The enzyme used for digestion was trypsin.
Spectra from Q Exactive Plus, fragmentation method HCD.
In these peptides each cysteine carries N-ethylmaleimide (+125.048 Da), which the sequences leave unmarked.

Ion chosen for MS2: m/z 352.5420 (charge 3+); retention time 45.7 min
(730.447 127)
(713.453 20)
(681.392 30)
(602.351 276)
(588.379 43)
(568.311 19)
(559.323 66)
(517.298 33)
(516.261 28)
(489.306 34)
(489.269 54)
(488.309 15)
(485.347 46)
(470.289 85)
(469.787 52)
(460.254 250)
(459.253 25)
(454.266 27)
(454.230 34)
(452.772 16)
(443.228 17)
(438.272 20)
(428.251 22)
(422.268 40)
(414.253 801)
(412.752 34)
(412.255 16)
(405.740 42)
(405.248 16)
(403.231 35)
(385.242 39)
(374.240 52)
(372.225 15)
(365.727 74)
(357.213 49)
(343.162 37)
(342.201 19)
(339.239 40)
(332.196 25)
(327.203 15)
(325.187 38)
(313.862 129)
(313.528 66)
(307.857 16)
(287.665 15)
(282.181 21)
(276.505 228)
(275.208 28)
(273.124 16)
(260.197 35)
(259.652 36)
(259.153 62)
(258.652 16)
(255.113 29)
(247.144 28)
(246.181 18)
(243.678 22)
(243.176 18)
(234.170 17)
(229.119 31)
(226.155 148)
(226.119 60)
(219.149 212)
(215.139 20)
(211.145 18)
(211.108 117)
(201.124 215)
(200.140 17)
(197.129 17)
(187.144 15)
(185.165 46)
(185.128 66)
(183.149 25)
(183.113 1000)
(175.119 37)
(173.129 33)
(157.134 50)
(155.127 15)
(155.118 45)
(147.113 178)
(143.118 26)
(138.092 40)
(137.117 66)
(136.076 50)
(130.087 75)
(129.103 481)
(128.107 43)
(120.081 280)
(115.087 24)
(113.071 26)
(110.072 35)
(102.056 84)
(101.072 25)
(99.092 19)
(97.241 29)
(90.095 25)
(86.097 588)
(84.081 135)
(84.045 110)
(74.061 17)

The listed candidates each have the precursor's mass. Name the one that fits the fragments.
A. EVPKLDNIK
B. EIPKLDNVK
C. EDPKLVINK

Answer: A
Compare the matched b and y ions: 11 for A, 3 for B and 3 for C.

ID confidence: 99%
Assignments: 147.11 is y1, 74.06 is y1++, 260.20 is y2, 374.24 is y3, 489.27 is y4, 602.35 is y5, 730.45 is y6, 365.73 is y6++, 414.25 is y7++, 276.51 is y7+++, 229.12 is b2, 454.27 is b4, 129.10 is y1-H2O, 130.09 is y1-NH3, 357.21 is y3-NH3, 405.25 is y7-H2O++, 405.74 is y7-NH3++, 211.11 is b2-H2O, 102.06 is a1, 201.12 is a2, 339.24 is int(PKL), 343.16 is int(LDN), 568.31 is int(PKLDN), 681.39 is int(PKLDNI), 84.05 is imm. E-H2O, 84.08 is imm. K-NH3, 86.10 is imm. L/I